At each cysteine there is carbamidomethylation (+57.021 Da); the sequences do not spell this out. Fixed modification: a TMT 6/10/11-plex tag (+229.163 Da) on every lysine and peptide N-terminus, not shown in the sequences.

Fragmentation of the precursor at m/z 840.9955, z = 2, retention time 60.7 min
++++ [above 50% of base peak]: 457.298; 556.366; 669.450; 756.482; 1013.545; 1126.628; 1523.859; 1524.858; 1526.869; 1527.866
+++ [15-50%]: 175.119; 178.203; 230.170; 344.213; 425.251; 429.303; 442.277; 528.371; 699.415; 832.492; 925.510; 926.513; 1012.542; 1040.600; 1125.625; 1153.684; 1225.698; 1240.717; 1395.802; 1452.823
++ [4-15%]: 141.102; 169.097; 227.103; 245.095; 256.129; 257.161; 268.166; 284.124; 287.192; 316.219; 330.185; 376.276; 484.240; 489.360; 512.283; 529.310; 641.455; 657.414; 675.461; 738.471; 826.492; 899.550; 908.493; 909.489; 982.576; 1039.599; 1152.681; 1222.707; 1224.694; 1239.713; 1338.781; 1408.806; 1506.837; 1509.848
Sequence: GGLVISPEGLSPAVR [confident]
PTMs: only the fixed ones
Theoretical neutral mass: 1679.9773 Da
Precursor error: -0.5 ppm
Share of listed intensity explained: 52%
Cleavages seen: 11 of 14
Measured neutral mass: 1679.976 Da
Order not shown by the fragments: P7-E8, P12-V14
Fragment assignments: 141.10 -> int(PA-CO), 169.10 -> int(PA), 175.12 -> y1, 227.10 -> int(PE), 230.17 -> intact tag, 256.13 -> int(SPA), 257.16 -> y2-NH3, 268.17 -> int(PAV), 284.12 -> int(PEG), 287.19 -> b1, 316.22 -> a2, 344.21 -> b2, 425.25 -> y4-NH3, 429.30 -> a3, 442.28 -> y4, 457.30 -> b3, 484.24 -> int(PEGLS), 512.28 -> y5-NH3, 528.37 -> a4, 529.31 -> y5, 556.37 -> b4, 641.46 -> a5, 669.45 -> b5, 699.42 -> y7, 738.47 -> b6-H2O, 756.48 -> b6, 925.51 -> y9, 982.58 -> b8, 1012.54 -> y10, 1039.60 -> b9, 1125.63 -> y11, 1152.68 -> b10, 1224.69 -> y12, 1239.71 -> b11

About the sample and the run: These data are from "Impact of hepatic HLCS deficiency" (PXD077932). Sampled organism(s): Mus musculus. Recorded for this sample: run type: fraction series; material: liver; genotype: Hlcs floxed; time: 24 h fasted; tmt mix: eGFP-injected control and iCre-injected Hlcs liver knockout; fraction: 6. The protease used was trypsin. Mass spectrometer: Orbitrap Fusion Lumos. Fragmentation method: HCD.